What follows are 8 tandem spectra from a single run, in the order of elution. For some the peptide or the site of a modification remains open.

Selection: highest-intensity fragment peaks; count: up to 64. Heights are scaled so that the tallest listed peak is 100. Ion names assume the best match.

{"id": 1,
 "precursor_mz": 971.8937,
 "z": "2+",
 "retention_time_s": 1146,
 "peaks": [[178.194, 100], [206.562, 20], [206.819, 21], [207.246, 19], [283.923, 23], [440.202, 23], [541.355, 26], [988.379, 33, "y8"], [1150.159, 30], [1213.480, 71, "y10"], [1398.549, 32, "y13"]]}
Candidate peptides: {"SEAGAEGGAPQN[Deamidated]GC[Carbamidomethyl]QDEHK": "45%"}

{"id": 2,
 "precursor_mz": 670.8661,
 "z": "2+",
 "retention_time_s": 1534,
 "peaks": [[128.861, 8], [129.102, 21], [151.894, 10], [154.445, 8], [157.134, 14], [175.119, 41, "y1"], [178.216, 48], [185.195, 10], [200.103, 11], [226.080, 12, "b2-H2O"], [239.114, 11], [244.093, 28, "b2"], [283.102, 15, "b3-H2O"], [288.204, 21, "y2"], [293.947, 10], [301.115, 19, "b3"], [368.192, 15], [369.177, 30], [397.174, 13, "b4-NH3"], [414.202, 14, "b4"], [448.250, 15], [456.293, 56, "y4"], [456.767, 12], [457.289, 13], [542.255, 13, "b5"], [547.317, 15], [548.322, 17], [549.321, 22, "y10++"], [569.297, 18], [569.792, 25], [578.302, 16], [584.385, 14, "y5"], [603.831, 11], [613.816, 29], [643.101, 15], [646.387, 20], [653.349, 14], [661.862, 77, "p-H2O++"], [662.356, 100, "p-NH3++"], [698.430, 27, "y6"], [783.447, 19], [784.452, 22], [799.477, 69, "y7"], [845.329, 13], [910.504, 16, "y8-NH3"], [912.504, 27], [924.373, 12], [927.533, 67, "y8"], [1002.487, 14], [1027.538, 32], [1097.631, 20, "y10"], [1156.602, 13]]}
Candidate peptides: {"QN[Deamidated]GIQTNKPALR": "98%"}
Formula: C56H97N19O19 | Order not fixed by the main ion series: Q1-N2, P9-A10

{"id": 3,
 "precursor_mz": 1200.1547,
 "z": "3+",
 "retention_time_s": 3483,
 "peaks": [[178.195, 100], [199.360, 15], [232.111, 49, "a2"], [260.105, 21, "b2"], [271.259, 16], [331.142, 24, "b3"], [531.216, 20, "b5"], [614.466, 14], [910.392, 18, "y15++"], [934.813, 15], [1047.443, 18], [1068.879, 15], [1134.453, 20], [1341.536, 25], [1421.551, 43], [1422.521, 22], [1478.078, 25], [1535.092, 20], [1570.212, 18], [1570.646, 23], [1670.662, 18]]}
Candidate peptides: {"C[Carbamidomethyl]VAEALLC[Carbamidomethyl]NGQDDC[Carbamidomethyl]GDSSDERGC[Carbamidomethyl]HINEC[Carbamidomethyl]LSR picked at isotope +1": "35%", "C[Carbamidomethyl]VAEALLC[Carbamidomethyl]N[Deamidated]GQDDC[Carbamidomethyl]GDSSDERGC[Carbamidomethyl]HINEC[Carbamidomethyl]LSR": "20%"}
Either deamidation, or the instrument picked a heavier isotope.

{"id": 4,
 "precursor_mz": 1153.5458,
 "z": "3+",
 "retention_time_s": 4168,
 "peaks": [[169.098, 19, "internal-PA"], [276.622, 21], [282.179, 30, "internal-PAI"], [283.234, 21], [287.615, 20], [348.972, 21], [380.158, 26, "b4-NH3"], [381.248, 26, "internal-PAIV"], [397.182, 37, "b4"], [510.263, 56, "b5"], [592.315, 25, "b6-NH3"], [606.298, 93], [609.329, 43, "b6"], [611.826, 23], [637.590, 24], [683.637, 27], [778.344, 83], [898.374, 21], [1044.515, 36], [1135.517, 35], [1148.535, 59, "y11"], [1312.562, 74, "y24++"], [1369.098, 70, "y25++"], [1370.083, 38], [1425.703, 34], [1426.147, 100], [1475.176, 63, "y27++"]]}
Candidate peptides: {"NNPAIVIIGN[Ammonia-loss]NGQIHYDHQNDGASQALASC[Carbamidomethyl]QR": "10%", "NNPAIVIIGNN[Ammonia-loss]GQIHYDHQNDGASQALASC[Carbamidomethyl]QR": "10%", "NNPAIVIIGNNGQIHYDHQN[Ammonia-loss]DGASQALASC[Carbamidomethyl]QR": "10%", "NNPAIVIIGNNGQ[Ammonia-loss]IHYDHQNDGASQALASC[Carbamidomethyl]QR": "5%"}
The peaks do not settle the modification site.

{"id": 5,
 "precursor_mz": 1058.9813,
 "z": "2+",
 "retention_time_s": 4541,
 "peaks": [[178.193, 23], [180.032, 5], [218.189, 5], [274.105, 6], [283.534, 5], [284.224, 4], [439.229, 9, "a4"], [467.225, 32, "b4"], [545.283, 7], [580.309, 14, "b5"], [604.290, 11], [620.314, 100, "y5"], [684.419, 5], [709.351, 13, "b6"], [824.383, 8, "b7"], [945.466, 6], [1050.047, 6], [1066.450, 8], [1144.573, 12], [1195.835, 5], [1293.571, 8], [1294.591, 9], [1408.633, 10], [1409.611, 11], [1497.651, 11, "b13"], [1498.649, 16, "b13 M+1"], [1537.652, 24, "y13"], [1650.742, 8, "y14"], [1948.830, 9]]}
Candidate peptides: {"SELHIEN[Deamidated]LNMEADPGQYR": "80%", "SELHIENLN[Deamidated]MEADPGQYR": "5%"}
The peaks do not settle the modification site.

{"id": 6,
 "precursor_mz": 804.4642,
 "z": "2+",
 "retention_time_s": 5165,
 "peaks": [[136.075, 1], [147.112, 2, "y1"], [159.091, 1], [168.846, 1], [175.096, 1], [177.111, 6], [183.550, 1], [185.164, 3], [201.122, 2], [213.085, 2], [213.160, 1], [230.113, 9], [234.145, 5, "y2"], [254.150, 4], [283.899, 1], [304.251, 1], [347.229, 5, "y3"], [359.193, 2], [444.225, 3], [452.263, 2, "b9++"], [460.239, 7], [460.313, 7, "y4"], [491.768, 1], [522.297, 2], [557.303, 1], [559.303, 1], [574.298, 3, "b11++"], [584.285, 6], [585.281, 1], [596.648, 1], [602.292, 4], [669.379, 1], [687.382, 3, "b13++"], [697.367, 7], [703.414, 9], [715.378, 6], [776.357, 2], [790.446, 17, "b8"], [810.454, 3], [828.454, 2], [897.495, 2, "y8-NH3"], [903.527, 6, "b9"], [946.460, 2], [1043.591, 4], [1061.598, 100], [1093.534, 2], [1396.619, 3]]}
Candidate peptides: {"ARGPLTPPLDEILSK picked at isotope +1": "25%"}

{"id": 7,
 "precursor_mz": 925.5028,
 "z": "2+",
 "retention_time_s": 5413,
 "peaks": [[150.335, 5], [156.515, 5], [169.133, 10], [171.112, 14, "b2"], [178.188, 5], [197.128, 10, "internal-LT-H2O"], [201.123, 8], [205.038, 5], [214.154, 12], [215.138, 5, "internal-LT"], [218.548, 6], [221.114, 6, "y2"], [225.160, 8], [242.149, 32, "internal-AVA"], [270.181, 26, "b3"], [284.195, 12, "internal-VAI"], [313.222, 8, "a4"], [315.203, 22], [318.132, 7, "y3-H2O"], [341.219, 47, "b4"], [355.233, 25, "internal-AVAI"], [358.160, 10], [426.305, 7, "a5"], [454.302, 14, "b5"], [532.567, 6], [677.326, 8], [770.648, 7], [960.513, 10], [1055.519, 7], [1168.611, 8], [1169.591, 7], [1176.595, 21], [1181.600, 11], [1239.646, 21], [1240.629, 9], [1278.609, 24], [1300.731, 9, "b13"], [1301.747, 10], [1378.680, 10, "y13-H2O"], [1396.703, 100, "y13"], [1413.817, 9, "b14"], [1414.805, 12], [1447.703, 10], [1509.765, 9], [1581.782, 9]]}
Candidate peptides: {"VAVAIPNRPPDAVLTDTT": "90%"}
Formula: C81H136N22O27 | Termini: one end was not made by the enzyme | Order not fixed by the main ion series: V1-A2, P6-V13, T15-D16

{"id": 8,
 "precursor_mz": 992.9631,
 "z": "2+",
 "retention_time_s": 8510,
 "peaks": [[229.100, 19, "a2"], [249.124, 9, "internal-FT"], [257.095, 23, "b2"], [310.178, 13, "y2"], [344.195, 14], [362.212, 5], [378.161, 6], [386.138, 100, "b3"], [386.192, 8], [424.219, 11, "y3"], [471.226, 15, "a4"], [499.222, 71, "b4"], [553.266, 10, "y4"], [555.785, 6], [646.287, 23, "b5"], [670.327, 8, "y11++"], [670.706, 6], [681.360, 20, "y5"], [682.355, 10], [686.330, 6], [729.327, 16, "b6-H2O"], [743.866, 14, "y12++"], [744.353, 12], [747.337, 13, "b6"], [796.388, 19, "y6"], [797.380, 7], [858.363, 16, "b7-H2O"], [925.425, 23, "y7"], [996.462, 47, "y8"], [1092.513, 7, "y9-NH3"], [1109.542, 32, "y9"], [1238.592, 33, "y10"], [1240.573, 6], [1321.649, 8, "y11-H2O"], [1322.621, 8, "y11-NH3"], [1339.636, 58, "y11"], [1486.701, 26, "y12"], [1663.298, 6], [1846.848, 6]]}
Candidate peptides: {"C[Pyro-carbamidomethyl]LELFTELAEDKENYK": "75%"}

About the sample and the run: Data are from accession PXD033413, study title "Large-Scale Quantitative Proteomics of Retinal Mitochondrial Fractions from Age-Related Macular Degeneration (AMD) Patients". Organism of origin: Homo sapiens. Conditions of this sample: material: retinal pigment epithelium, organelle-enriched fraction; clinical group: no AMD (Minnesota Grading System stage 1). The protease used was trypsin. Acquired on Orbitrap Fusion Lumos.